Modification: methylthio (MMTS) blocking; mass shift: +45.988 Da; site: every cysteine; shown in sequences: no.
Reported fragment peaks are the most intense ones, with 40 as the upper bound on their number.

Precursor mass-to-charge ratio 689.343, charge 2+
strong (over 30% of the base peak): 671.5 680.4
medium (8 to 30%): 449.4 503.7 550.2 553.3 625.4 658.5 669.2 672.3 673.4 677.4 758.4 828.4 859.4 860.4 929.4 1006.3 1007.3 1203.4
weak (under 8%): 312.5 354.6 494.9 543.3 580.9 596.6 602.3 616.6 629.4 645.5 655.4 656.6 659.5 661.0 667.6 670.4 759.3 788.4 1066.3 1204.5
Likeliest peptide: GAGSVFTAHTHHR
Confidence: very high, 99%
Also possible: none
PTMs: none
Calculated mass: 1376.6698 Da
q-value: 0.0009
Interpreted peaks: 449.4 -> y3; 503.7 -> y8²⁺; 550.2 -> y4; 553.3 -> y9²⁺; 625.4 -> y11²⁺; 661.0 -> y12²⁺; 669.2 -> y5-H2O; 680.4 -> precursor-H2O²⁺; 758.4 -> y6; 759.3 -> y6 isotope; 828.4 -> b9; 859.4 -> y7; 860.4 -> y7 isotope; 929.4 -> b10; 1006.3 -> y8; 1007.3 -> y8 isotope; 1066.3 -> b11; 1203.4 -> b12; 1204.5 -> b12 isotope

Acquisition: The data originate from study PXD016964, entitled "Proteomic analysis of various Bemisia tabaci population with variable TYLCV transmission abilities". The sample analysed here came from Bemisia tabaci. Sample details: material: whole adult insects; medium: cotton seedlings. Proteins were cut into peptides with trypsin. Recorded on LTQ Orbitrap Velos. Expect fragment mass errors of up to 0.5 m/z.